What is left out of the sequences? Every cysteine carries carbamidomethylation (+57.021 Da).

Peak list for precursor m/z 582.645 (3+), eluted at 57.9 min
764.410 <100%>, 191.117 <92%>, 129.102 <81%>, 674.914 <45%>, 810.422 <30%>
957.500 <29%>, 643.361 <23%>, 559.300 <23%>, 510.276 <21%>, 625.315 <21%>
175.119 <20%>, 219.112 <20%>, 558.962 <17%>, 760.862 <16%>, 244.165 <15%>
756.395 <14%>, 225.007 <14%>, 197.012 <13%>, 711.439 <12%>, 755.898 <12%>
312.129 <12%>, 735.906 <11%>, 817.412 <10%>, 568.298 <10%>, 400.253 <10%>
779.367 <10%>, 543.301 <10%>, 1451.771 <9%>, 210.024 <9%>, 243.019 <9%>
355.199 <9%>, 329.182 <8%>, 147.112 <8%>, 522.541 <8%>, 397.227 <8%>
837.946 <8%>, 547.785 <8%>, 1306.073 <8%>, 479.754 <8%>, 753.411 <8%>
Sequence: AFGGQSLKFGKGGQAHR, 0.99
Theoretical neutral mass: 1744.9121 Da | Share of listed intensity explained: 53% | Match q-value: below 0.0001 | Precursor neutral mass: 1744.913 Da | Order not shown by the fragments: G4-Q5, S6-L7, F9-G10, G13-H16
Peaks accounted for: y1 = 175.119, a2 = 191.117, b2 = 219.112, int(QSL) = 329.182, y10(2+) = 543.301, y16(3+) = 558.962, y16(3+) 13C = 559.300, y5 = 568.298, y6 = 625.315, y12(2+) = 643.361, y14(2+) = 735.906, y7 = 753.411, y15-NH3(2+) = 755.898, y15-NH3(2+) 13C = 756.395, y15(2+) = 764.410, y16(2+) = 837.946, y9 = 957.500

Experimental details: Organisms in this study: Homo sapiens and Mus musculus. Enzymatic digestion was performed using trypsin. Which instrument? Q Exactive.